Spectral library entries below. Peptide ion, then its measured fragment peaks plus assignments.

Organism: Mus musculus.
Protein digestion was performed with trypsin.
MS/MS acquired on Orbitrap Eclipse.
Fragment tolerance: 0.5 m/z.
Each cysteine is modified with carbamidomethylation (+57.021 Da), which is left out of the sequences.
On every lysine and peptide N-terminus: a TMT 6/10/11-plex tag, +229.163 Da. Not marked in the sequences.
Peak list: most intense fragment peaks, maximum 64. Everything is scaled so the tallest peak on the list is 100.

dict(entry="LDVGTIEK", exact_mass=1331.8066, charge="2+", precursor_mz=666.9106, Mz=[215.13, 222.20, 229.21, 230.19, 231.10, 272.09, 313.23, 315.26, 330.24, 333.19, 343.31, 360.25, 376.23, 377.16, 386.32, 457.22, 458.28, 459.27, 464.24, 487.34, 505.38, 529.34, 557.30, 558.29, 614.37, 615.46, 618.42, 644.89, 657.91, 671.47, 687.52, 697.40, 715.43, 719.46, 721.08, 758.44, 776.54, 784.41, 800.60, 810.44, 828.46, 836.40, 857.62, 875.52, 876.37, 929.51, 946.55, 957.49, 972.52, 974.56, 975.50, 990.60, 991.47, 1024.58, 1085.69, 1103.81, 1157.75, 1160.66, 1174.70, 1175.68, 1176.67, 1177.68, 1178.68, 1179.70], height=[2, 2, 4, 96, 5, 1, 2, 20, 3, 3, 25, 4, 38, 2, 6, 2, 100, 8, 1, 2, 27, 8, 21, 2, 14, 2, 16, 7, 14, 8, 8, 6, 26, 11, 3, 3, 43, 2, 6, 6, 15, 3, 3, 38, 4, 3, 2, 22, 2, 2, 11, 32, 2, 2, 1, 17, 8, 12, 22, 50, 9, 5, 87, 8], annotation=["", "", "", "", "", "", "", "a1", "", "", "b1", "y4^2", "y1", "y1 13C", "", "", "b2", "b2 13C", "", "y2-H2O", "y2", "a3", "b3", "b3 13C", "b4", "b4 13C", "y3", "", "precursor-H2O^2", "", "a5", "b5-H2O", "b5", "y4", "", "y5-H2O", "y5", "", "a6", "b6-H2O", "b6", "", "y6-H2O", "y6", "y6 13C", "a7", "", "b7", "y7-H2O", "", "", "y7", "y7 13C", "", "", "", "", "", "", "", "", "", "", ""])
Probability: 99%

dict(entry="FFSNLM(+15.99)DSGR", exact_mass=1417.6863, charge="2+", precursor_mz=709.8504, Mz=[215.16, 230.25, 231.17, 232.20, 248.32, 286.21, 287.19, 302.19, 303.15, 319.16, 320.02, 327.08, 349.23, 354.20, 376.24, 377.24, 388.28, 417.22, 434.14, 459.99, 489.28, 496.36, 500.24, 517.24, 524.35, 583.31, 593.38, 611.53, 614.34, 641.79, 642.82, 669.07, 677.90, 679.03, 697.41, 702.29, 725.40, 744.33, 768.29, 810.42, 831.39, 838.44, 839.25, 895.49, 921.61, 978.48, 979.28, 982.56, 1036.53, 1100.58, 1123.50, 1125.59, 1179.48, 1180.50, 1182.68, 1196.56, 1197.55, 1198.59, 1199.61, 1200.57, 1243.65, 1261.60, 1262.55, 1264.58], height=[2, 20, 1, 2, 2, 5, 1, 4, 3, 35, 2, 2, 9, 1, 2, 11, 2, 2, 3, 2, 2, 4, 2, 3, 7, 2, 1, 5, 3, 2, 8, 6, 100, 4, 5, 4, 15, 2, 1, 8, 4, 8, 1, 2, 3, 10, 1, 2, 17, 2, 2, 8, 2, 3, 2, 10, 19, 6, 12, 6, 2, 2, 1, 1], annotation=["", "", "", "y2", "", "", "", "y3-NH3", "", "y3", "", "", "a1", "", "", "b1", "", "", "y4", "", "", "a2", "", "", "b2", "", "", "", "", "", "", "", "", "", "a4", "", "b4", "", "", "a5", "", "b5", "b5 13C", "", "", "", "", "", "", "b7", "", "", "", "", "", "", "", "", "", "", "", "", "", ""])
Probability: 99%

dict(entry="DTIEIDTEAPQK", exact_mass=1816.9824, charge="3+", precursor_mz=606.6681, Mz=[213.07, 217.13, 226.12, 229.28, 230.28, 231.12, 244.14, 248.12, 286.27, 292.76, 300.19, 301.39, 312.21, 328.20, 345.07, 376.28, 377.25, 378.03, 401.93, 418.14, 428.26, 446.25, 447.27, 459.25, 486.35, 487.34, 504.39, 505.42, 515.47, 531.48, 541.43, 559.43, 560.40, 600.33, 601.42, 602.61, 660.36, 672.42, 673.48, 687.54, 688.40, 689.45, 690.44, 773.35, 783.46, 801.46, 802.51, 831.04, 844.66, 902.67, 916.46, 917.37, 917.97, 973.58, 974.53, 999.53, 1000.50, 1017.56, 1018.55, 1118.55, 1128.56, 1146.65, 1147.60, 1217.50], height=[4, 3, 6, 6, 19, 5, 6, 6, 3, 10, 3, 58, 7, 8, 14, 45, 6, 4, 6, 3, 2, 19, 5, 2, 5, 18, 36, 6, 5, 7, 3, 30, 7, 3, 100, 23, 7, 15, 4, 5, 97, 23, 3, 3, 4, 24, 11, 2, 2, 2, 38, 14, 2, 3, 2, 19, 5, 10, 3, 4, 3, 9, 3, 4], annotation=["", "", "", "", "", "", "", "", "", "", "", "y3^2", "", "", "b1", "y1", "y1 13C", "", "", "", "b2-H2O", "b2", "b2 13C", "", "y2-H2O", "y2-NH3", "y2", "y2 13C", "", "", "b3-H2O", "b3", "b3 13C", "", "y3", "y3 13C", "a4", "y4", "y4 13C", "", "b4", "b4 13C", "", "", "", "y5 or b5", "", "", "", "y6", "b6", "b6 13C", "", "", "", "b7-H2O or y7-H2O", "", "y7 or b7", "", "", "b8-H2O", "b8", "b8 13C", ""])
Probability: 99%

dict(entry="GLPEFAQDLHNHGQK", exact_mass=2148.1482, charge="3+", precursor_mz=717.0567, Mz=[207.20, 227.15, 230.17, 235.08, 244.11, 251.15, 252.14, 259.22, 287.25, 298.17, 315.13, 349.70, 372.25, 376.32, 389.43, 400.26, 401.12, 406.82, 422.83, 458.06, 462.20, 466.80, 475.43, 487.09, 504.39, 532.02, 544.43, 561.36, 562.40, 598.42, 626.41, 627.54, 670.13, 688.38, 698.46, 699.57, 711.42, 726.49, 745.49, 773.45, 774.42, 778.62, 795.28, 812.45, 813.33, 823.51, 844.49, 845.39, 875.37, 876.08, 949.56, 972.51, 988.21, 989.30, 996.45, 997.10, 998.05, 1062.59, 1086.83, 1087.54, 1088.54, 1172.67, 1200.62, 1201.66], height=[7, 12, 51, 11, 12, 9, 30, 8, 34, 6, 9, 14, 48, 33, 13, 69, 10, 19, 10, 8, 8, 13, 16, 9, 23, 13, 12, 100, 15, 10, 64, 10, 10, 18, 61, 13, 27, 14, 11, 46, 8, 8, 19, 41, 12, 7, 30, 9, 11, 7, 16, 13, 6, 8, 7, 7, 15, 6, 7, 90, 43, 7, 36, 17], annotation=["", "", "", "", "", "", "", "a1", "b1", "", "", "y4^2", "a2", "y1", "", "b2", "b2 13C", "y5^2", "", "", "", "", "y6^2", "b7^2", "y2", "y7^2", "b8^2 or y3-NH3", "y3", "y3 13C", "a4", "b4", "b4 13C", "", "", "y4", "y4 13C", "precursor-H2O^3", "b11^2", "a5", "b5", "b5 13C", "", "", "y5", "y5 13C", "b13^2", "b6", "b6 13C", "y13^2", "", "y6", "b7", "", "", "", "", "", "y7", "", "b8", "b8 13C", "a9", "b9", "b9 13C"])
Probability: 99%

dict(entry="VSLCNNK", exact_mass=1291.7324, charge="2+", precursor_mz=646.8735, Mz=[219.81, 228.19, 229.20, 230.24, 231.03, 247.05, 249.11, 269.74, 283.59, 301.19, 317.73, 326.33, 329.33, 340.19, 376.24, 388.28, 389.90, 398.22, 416.32, 434.04, 438.23, 463.10, 473.15, 490.22, 501.31, 511.22, 529.34, 530.06, 552.16, 566.26, 587.10, 598.26, 604.29, 624.23, 638.30, 649.28, 679.29, 689.36, 706.36, 747.40, 759.06, 764.36, 778.54, 803.38, 804.52, 807.34, 810.34, 877.41, 889.29, 917.50, 918.48, 935.48, 947.54, 964.48, 965.41, 1063.64, 1117.59, 1118.60, 1120.63, 1134.62, 1135.62, 1136.59, 1137.61, 1138.60], height=[2, 4, 2, 100, 2, 2, 2, 5, 10, 25, 3, 5, 22, 9, 14, 5, 6, 3, 23, 2, 8, 2, 4, 9, 8, 5, 8, 2, 2, 8, 4, 4, 10, 3, 11, 2, 5, 9, 2, 2, 3, 16, 3, 7, 2, 2, 2, 7, 4, 5, 9, 8, 6, 26, 3, 9, 5, 11, 6, 13, 42, 15, 17, 25], annotation=["", "", "", "", "", "", "", "", "", "a1", "", "", "b1", "", "y1", "a2", "", "b2-H2O", "b2", "", "", "", "", "y2", "a3", "", "b3", "", "", "", "", "", "y3", "", "", "", "", "b4", "", "y4-NH3", "", "y4", "", "b5", "b5 13C", "", "", "y5", "", "b6", "", "", "y6-NH3", "y6", "y6 13C", "", "", "", "", "", "", "", "", ""])
Probability: 99%

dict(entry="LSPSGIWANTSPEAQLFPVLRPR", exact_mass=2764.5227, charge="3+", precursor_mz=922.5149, Mz=[215.08, 216.15, 227.07, 230.20, 242.13, 272.12, 298.26, 312.11, 313.18, 315.22, 316.23, 343.26, 344.31, 369.34, 402.37, 426.17, 430.32, 431.38, 442.61, 471.25, 472.26, 485.99, 515.14, 599.32, 671.27, 672.03, 672.84, 720.47, 737.48, 756.34, 757.37, 758.40, 759.37, 784.50, 785.45, 867.51, 868.68, 884.61, 913.10, 917.19, 970.53, 971.43, 980.60, 988.54, 997.60, 1041.55, 1042.58, 1120.70, 1155.67, 1156.71, 1159.57, 1160.69, 1169.25, 1197.85, 1204.24, 1212.75, 1256.79, 1269.22, 1289.57, 1290.57, 1296.95, 1304.92, 1305.92, 1306.80], height=[24, 15, 22, 87, 15, 25, 17, 24, 24, 53, 17, 59, 28, 33, 17, 16, 35, 13, 16, 16, 13, 52, 16, 27, 53, 24, 13, 42, 40, 56, 22, 25, 30, 100, 46, 18, 17, 19, 25, 28, 38, 18, 18, 21, 13, 35, 28, 13, 17, 16, 15, 23, 32, 16, 14, 28, 13, 13, 23, 23, 17, 30, 36, 42], annotation=["", "", "", "", "", "y2", "", "", "", "a1", "", "b1", "", "y6^2", "a2", "", "b2", "b2 13C", "", "", "", "", "", "y16^3 or y10^2", "b5", "", "", "", "y6", "", "", "", "", "b6", "", "y7-NH3", "", "y7", "", "", "b7", "b7 13C", "y8-NH3", "", "y8", "b8", "b8 13C", "", "b9", "b9 13C", "", "", "", "", "", "", "b10", "", "", "", "", "", "", ""])
Probability: 99%